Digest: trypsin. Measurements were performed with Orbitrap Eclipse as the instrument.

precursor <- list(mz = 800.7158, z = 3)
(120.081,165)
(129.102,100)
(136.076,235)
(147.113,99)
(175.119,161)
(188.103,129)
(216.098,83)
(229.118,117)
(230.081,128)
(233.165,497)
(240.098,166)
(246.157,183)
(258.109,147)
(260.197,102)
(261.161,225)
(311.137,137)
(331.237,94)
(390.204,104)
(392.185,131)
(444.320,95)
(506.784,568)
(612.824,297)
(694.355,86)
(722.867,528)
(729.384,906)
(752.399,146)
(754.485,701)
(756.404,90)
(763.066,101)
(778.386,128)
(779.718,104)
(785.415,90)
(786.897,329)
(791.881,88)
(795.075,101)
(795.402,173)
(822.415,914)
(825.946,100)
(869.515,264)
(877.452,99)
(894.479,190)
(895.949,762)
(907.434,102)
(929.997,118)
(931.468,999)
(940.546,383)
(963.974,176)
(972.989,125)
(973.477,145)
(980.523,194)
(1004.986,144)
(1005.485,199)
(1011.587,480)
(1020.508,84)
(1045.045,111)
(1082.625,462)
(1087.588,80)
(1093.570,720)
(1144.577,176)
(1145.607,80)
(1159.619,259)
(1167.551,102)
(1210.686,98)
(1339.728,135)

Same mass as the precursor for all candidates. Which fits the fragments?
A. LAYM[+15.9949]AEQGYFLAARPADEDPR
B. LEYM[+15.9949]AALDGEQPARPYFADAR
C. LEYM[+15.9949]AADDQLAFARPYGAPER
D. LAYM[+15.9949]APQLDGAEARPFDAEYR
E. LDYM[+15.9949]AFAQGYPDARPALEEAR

E fits best. Looking at matched b and y ions, we get 1 for A, 2 for B, 1 for C, 1 for D and 15 for E.

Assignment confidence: near certain, 99%
Fragment annotation:
imm F: 120.081
imm Y: 136.076
y1: 175.119
y3^2: 188.103
b2: 229.118
y2: 246.157
b3: 392.185
y9^2: 506.784
y11^2: 612.824
y12^2: 694.355
y13^2: 722.867
y14-NH3^2: 778.386
y7: 785.415
y14^2: 786.897
y15^2: 822.415
y16^2: 895.949
y17^2: 931.468
y18-CH4SO^2: 972.989
y18^2: 1004.986
y18^2+i: 1005.485
Probably mixed in: FIEQAAADPNVLAIK [z=2] - y1 147.113, y2 260.197, b2 261.161, y3 331.237, b3 390.204, y4 444.320, y7 754.485, y8 869.515, y9 940.546, y10 1011.587, y11 1082.625, y12 1210.686, y13 1339.728